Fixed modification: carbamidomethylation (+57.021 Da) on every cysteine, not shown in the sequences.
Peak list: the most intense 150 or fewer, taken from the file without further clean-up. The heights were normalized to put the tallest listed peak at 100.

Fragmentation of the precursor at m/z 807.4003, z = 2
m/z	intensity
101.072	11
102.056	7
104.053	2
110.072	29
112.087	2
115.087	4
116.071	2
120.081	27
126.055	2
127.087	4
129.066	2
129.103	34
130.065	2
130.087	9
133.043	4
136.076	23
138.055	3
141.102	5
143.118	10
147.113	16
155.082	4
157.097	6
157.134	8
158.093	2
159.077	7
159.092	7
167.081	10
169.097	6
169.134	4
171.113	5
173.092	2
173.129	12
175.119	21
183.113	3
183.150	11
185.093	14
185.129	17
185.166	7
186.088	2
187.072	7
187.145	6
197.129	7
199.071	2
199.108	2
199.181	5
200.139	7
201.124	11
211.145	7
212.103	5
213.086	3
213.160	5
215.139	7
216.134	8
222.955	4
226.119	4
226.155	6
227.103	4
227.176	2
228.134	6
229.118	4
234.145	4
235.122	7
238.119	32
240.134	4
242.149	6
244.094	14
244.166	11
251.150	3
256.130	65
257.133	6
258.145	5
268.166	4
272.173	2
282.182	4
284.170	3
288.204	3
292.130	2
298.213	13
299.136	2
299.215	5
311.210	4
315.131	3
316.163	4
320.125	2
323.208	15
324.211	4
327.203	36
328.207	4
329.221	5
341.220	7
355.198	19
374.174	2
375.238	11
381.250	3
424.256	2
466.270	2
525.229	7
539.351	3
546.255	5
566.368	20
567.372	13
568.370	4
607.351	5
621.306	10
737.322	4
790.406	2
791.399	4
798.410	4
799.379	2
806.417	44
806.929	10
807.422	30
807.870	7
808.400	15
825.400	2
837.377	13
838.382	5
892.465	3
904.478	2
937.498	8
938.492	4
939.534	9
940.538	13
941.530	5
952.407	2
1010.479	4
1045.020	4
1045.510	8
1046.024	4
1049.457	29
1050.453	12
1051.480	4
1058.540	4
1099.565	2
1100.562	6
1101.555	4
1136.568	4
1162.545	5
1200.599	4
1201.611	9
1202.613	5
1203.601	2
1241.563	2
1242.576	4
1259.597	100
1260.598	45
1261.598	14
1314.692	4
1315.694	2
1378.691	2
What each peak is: 175.119: y1 +R, 288.204: y2 +L, 375.238: y3 +S, 621.306: y5 +MD, 837.377: y7 +TD, 952.407: y8 +D, 1049.457: y9 +P, 525.229: y9^2, 1162.545: y10 +L, 1259.597: y11 +P, 185.093: b2 +PS, 256.130: b3 +A, 355.198: b4 +V, 158.093: y1-NH3, 1242.576: y11-NH3, 167.081: b2-H2O, 238.119: b3-H2O, 157.097: a2, 228.134: a3, 327.203: a4, 240.134: internal SAV-H2O, 258.145: internal SAV, 268.166: internal AVP, 381.250: internal AVPL, 104.053: imm. M, 112.087: imm. R-NH3, 257.133: b3 iso1, 328.207: a4 iso1, 838.382: y7 iso1, 1050.453: y9 iso1, 1260.598: y11 iso1, 1261.598: y11 iso2
Assignment: PSAVPLPDTDMDSLR (fairly confident, 90%)
Mods: none | Formula: C68H112N18O25S | Error: +5.8 ppm | Explained intensity: 38% | Bonds covered: 11 of 14 | From protein: tRNA (cytosine(72)-C(5))-methyltransferase NSUN6 (NSUN6, Q8TEA1) | Measured neutral mass: 1612.786 Da

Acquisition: Organism of origin: Homo sapiens. Sample conditions: material: liver tissue; method: LC-MS/MS, Q Exactive HF. The data were collected using HCD fragmentation.